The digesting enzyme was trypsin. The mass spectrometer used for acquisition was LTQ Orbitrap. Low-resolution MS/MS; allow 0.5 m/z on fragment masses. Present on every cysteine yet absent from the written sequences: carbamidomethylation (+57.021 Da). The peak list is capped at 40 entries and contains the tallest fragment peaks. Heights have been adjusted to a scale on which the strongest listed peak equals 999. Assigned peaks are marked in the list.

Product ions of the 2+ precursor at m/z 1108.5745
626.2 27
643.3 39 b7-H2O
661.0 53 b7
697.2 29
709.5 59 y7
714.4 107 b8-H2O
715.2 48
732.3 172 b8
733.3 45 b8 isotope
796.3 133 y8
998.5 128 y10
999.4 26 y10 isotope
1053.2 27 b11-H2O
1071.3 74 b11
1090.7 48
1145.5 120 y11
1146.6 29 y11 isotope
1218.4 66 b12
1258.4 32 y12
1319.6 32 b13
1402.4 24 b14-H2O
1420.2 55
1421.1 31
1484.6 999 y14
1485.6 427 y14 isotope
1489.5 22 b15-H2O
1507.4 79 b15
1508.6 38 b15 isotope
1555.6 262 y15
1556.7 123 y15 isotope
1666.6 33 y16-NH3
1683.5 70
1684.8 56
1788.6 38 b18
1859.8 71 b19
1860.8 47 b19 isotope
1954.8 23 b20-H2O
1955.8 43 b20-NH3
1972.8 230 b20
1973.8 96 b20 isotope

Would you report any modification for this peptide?
None.

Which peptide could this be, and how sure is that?
GFADAAQAPELFTTSPALAIPK - 99%

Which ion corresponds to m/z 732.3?
Assignment for m/z 732.3: b8, i.e. the first 8 residues (GFADAAQA), charge 1+.

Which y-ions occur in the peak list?
y7, y8, y10, y11, y12, y14 and y15.